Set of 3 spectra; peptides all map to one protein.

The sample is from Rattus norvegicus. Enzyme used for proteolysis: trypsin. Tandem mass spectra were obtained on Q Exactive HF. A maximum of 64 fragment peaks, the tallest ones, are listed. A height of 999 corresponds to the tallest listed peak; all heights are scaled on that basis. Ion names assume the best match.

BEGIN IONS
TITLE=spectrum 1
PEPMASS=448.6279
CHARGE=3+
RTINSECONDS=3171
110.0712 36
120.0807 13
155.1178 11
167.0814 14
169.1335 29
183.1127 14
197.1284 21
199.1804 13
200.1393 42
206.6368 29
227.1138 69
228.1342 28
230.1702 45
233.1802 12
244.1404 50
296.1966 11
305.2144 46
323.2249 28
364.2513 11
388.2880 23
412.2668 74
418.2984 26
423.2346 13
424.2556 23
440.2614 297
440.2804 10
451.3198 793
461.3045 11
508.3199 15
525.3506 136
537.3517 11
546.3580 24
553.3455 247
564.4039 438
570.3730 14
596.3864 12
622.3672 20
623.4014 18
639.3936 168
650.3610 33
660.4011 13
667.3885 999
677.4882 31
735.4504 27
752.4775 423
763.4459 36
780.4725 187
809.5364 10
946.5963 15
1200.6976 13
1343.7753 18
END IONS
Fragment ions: 169.13 internal PV-CO, 197.13 internal PV, 200.14 internal IN-CO, 227.11 b2-NH3+, 228.13 internal IN, 244.14 b2+, 305.21 tag ion, 412.27 a4+, 423.23 b4-NH3+, 424.26 internal PVIN, 440.26 b4+, 451.32 y1+, 525.35 a5+, 553.35 b5+, 564.40 y2+, 639.39 a6+, 650.36 b6-NH3+, 667.39 b6+, 677.49 y3+, 752.48 a7+, 763.45 b7-NH3+, 780.47 b7+
Assignment: SRPVINILK(tmtpro)
Chance of being right: 0.99
Runners-up: none close

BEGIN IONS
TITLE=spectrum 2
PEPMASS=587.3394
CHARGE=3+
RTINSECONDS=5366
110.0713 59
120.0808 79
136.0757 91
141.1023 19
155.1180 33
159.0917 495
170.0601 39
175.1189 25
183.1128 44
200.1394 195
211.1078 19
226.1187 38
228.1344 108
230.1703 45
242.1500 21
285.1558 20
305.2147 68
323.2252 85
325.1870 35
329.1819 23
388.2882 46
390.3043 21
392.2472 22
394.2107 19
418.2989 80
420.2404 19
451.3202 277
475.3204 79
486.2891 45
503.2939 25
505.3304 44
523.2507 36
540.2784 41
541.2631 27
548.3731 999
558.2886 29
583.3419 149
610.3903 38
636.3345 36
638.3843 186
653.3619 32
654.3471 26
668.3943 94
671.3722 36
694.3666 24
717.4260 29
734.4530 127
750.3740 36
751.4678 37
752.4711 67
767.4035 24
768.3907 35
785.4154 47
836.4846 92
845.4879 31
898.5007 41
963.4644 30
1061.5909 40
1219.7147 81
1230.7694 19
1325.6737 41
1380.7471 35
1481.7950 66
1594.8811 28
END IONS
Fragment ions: 159.09 W immonium, 200.14 a2+, 211.11 b2-NH3+, 228.13 b2+, 242.15 internal IQ, 285.16 b3+, 305.21 tag ion, 329.18 internal TLN, 451.32 y1+, 540.28 b6-H2O+, 541.26 b6-NH3+, 548.37 y2+, 558.29 b6+, 653.36 b7-H2O+, 654.35 b7-NH3+, 671.37 b7+, 717.43 y3-NH3+, 734.45 y3+, 767.40 b8-H2O+, 768.39 b8-NH3+, 785.42 b8+, 845.49 y4-NH3+, 898.50 b9+
Assignment: NLGTATLNIQWPK(tmtpro)
Chance of being right: 0.99
Runners-up: none close

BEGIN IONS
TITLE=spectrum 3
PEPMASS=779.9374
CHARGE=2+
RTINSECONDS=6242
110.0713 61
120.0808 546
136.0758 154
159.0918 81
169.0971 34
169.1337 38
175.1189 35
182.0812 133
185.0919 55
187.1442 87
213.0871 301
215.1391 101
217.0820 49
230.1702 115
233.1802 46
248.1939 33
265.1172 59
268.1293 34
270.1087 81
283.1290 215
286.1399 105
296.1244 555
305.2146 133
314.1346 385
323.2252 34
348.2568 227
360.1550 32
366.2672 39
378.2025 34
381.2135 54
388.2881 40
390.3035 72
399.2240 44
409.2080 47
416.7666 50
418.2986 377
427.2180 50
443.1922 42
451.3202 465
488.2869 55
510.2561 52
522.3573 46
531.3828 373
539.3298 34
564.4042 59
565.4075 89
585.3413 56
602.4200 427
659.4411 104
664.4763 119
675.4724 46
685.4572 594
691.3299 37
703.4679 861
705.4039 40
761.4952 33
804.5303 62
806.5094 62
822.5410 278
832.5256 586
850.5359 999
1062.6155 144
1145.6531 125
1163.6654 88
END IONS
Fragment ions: 120.08 F immonium, 136.08 Y immonium, 182.08 y1+, 185.09 internal PD-CO, 187.14 internal TL-CO, 213.09 internal PD, 215.14 internal TL, 217.08 internal DT, 265.12 y2-H2O+, 283.13 y2+, 296.12 internal PDT-H2O, 305.21 tag ion, 314.13 internal PDT, 360.16 internal FPD, 378.20 y3-H2O+, 390.30 a1+, 418.30 b1+, 427.22 internal PDTL, 531.38 b2+, 602.42 b3+, 675.47 a4+, 685.46 b4-H2O+, 691.33 y6-H2O+, 703.47 b4+, 822.54 a5+, 832.53 b5-H2O+, 850.54 b5+, 1062.62 b7+, 1145.65 b8-H2O+, 1163.67 b8+
Assignment: (tmtpro)-LIATFPDTLTY
Chance of being right: 0.99
Runners-up: none close

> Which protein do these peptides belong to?
Integrin subunit alpha 6 (Itga6, A0ABK0LL92).

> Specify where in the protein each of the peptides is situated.
SRPVINILK (503-511), LIATFPDTLTY (739-749), NLGTATLNIQWPK (884-896).

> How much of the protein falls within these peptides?
3% of the protein: 33 of 1129 residues.